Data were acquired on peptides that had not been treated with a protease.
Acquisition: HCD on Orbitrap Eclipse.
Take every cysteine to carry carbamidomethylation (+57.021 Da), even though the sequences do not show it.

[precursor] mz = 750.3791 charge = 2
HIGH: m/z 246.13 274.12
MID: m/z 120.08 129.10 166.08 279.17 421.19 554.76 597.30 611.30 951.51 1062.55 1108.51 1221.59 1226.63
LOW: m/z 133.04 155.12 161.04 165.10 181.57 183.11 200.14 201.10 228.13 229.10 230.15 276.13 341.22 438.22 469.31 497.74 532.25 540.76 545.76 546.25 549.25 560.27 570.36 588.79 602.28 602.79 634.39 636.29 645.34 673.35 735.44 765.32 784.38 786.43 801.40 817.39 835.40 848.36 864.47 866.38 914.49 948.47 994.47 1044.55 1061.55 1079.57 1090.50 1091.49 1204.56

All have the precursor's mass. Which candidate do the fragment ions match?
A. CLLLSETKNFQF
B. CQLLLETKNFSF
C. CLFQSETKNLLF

C. Matched fragment ions of the b and y series: 4 for A, 1 for B and 20 for C.

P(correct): 0.99
Peak labels: 120.08: imm F; 133.04: a1; 166.08: y1; 230.15: int(TK); 246.13: a2; 274.12: b2; 276.13: int(FQ); 279.17: y2; 341.22: int(NLL); 421.19: b3; 469.31: int(KNLL); 497.74: b8 2+; 545.76: b9-H2O 2+; 546.25: b9-NH3 2+; 549.25: b4; 554.76: b9 2+; 602.28: b10-H2O 2+; 602.79: b10-NH3 2+; 611.30: b10 2+; 634.39: y5; 636.29: b5; 735.44: y6; 765.32: b6; 848.36: b7-H2O; 864.47: y7; 866.38: b7; 951.51: y8; 994.47: b8; 1061.55: y9-H2O; 1062.55: y9-NH3; 1079.57: y9; 1090.50: b9-H2O; 1091.49: b9-NH3; 1108.51: b9; 1204.56: b10-NH3; 1221.59: b10; 1226.63: y10